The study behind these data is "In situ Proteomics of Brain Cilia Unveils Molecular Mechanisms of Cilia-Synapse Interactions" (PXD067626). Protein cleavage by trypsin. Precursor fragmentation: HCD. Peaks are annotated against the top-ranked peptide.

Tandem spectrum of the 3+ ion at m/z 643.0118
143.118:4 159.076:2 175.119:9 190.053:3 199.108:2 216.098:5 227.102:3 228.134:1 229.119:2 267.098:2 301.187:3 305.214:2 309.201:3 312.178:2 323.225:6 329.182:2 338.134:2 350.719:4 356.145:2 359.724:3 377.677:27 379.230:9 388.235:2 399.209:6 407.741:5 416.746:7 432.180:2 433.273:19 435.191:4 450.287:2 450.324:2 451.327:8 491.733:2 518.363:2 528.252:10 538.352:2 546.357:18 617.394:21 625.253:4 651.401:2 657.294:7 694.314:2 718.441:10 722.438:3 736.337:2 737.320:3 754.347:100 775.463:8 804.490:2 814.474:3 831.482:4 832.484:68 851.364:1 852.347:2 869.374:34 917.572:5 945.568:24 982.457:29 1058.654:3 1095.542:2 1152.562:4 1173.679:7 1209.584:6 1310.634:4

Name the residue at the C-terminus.
The residue is arginine (R).

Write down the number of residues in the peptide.
Its length is 15 residues.

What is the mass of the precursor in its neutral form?
1926.014 Da; that is (m/z − 1.00728) times 3.

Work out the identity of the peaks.
175.119 is y1, 312.178 is y2, 399.209 is y3, 528.252 is y4, 657.294 is y5, 754.347 is y6, 377.677 is y6^2, 869.374 is y7, 435.191 is y7^2, 982.457 is y8, 491.733 is y8^2, 1095.542 is y9, 1152.562 is y10, 1209.584 is y11, 1310.634 is y12, 433.273 is b1, 546.357 is b2, 617.394 is b3, 718.441 is b4, 775.463 is b5, 832.484 is b6, 945.568 is b7, 1058.654 is b8, 1173.679 is b9, 736.337 is y6-H2O, 737.320 is y6-NH3, 851.364 is y7-H2O, 852.347 is y7-NH3, 814.474 is b6-H2O, 518.363 is a2, 804.490 is a6, 917.572 is a7, 159.076 is TG internal, 199.108 is PE-CO internal, 216.098 is TGG internal, 227.102 is PE internal, 228.134 is GGI internal, 229.119 is ID internal, 329.182 is TGGI internal, 338.134 is PEE-H2O internal, 356.145 is PEE internal, 305.214 is cleaved tag

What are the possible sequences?
(tmtpro)-QIATGGIIDPEESHR
Certainty: secure